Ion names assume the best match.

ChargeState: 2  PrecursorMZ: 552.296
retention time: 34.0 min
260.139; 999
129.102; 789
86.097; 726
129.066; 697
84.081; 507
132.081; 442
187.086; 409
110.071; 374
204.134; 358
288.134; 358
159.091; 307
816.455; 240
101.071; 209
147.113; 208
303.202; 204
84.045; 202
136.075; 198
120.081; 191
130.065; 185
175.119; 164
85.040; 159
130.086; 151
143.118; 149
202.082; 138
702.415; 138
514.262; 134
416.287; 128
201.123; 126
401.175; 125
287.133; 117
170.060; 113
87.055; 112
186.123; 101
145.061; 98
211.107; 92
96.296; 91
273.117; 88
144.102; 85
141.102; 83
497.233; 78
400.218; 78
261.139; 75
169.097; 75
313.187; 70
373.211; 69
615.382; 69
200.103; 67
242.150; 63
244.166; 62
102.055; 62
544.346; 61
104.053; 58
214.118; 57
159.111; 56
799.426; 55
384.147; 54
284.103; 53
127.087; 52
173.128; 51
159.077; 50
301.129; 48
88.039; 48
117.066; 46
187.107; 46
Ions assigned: [(147.113, "y1"), (204.134, "y2"), (303.202, "y3"), (416.287, "y4"), (544.346, "y5"), (615.382, "y6"), (702.415, "y7"), (816.455, "y8"), (288.134, "b2"), (129.102, "y1-H2O"), (130.086, "y1-NH3"), (186.123, "y2-H2O"), (187.107, "y2-NH3"), (799.426, "y8-NH3"), (400.218, "y8-NH3^2"), (260.139, "a2"), (273.117, "NSA internal"), (287.133, "SAQ internal"), (313.187, "AQL internal"), (401.175, "NSAQ internal"), (84.045, "Imm-Q-NH3"), (84.081, "Imm-K-NH3"), (86.097, "Imm-L/I"), (87.055, "Imm-N"), (101.071, "Imm-Q"), (159.091, "Imm-W")]
Suggested sequence: TWNSAQLVGK [99%]
Formula: C49H78N14O15
Theoretical neutral mass: 1102.5771 Da
Bond coverage: 8 of 9
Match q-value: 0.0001
Measured neutral mass: 1102.577 Da

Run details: Sample from Escherichia coli. Protease: trypsin. The measurements used Q Exactive as the mass spectrometer and HCD for fragmentation.